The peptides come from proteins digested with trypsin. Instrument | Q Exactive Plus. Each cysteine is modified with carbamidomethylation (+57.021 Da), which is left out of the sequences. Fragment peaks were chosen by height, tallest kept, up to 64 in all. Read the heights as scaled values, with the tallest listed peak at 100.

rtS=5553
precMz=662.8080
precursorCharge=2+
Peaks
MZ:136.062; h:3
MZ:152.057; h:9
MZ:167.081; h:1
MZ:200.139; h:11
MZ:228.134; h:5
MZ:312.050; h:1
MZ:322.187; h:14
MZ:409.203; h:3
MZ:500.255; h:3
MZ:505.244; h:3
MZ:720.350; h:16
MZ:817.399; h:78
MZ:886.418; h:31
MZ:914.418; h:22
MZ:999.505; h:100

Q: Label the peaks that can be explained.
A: 322.187 [y2 +FR], 720.350 [y5 +PWD], 817.399 [y6 +P], 409.203 [y6++], 228.134 [b2 +NI], 886.418 [y7-H3PO4], 999.505 [y8-H3PO4], 500.255 [y8-H3PO4++], 200.139 [a2]

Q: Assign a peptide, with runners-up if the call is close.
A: NIIS(ph)PPWDFR (confidence 99%)

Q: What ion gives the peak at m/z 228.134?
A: m/z 228.134 is labelled b2, which refers to the first 2 residues (NI), charge 1+.

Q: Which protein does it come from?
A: Cell division cycle protein 16 homolog (Cdc16, Q8R349), residues 557 to 566.

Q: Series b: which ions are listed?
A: b2.

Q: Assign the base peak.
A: m/z 999.505 corresponds to y8-H3PO4, i.e. the last 8 residues (ISPPWDFR), charge 1+ after loss of phosphoric acid.